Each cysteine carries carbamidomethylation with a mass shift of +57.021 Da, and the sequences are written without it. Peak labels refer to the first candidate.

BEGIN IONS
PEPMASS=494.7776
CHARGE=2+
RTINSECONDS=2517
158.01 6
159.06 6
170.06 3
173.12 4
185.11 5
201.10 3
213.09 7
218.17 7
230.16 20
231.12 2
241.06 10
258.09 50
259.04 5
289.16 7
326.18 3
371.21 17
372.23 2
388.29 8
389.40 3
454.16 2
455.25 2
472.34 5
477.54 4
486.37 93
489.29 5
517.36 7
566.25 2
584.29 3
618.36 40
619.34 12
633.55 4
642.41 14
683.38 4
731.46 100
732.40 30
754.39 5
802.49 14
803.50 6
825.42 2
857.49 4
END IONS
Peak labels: 218.17 (y2 +AK); 289.16 (y3 +A); 388.29 (y4 +V); 517.36 (y5 +E); 618.36 (y6 +T); 731.46 (y7 +L); 802.49 (y8 +A); 258.09 (b2 +WA); 371.21 (b3 +L); 472.34 (b4 +T); 201.10 (y2-NH3); 241.06 (b2-NH3); 230.16 (a2); 372.23 (b3 isotope); 389.40 (y4 isotope); 619.34 (y6 isotope); 732.40 (y7 isotope); 803.50 (y8 isotope)
ID: WALTEVAAK
Certainty: high
Mods: none | Molecular formula: C46H73N11O13 | Calculated monoisotopic mass: 987.5389 Da | Precursor error: +1.7 ppm | Bond coverage: 7 of 8 | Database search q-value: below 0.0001

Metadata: Taxon: Cutibacterium granulosum DSM 20700. The enzyme used for digestion was trypsin. The measurements used Orbitrap Fusion Lumos as the mass spectrometer and CID for fragmentation. Fragment masses are of low resolution, good to about 0.5 m/z.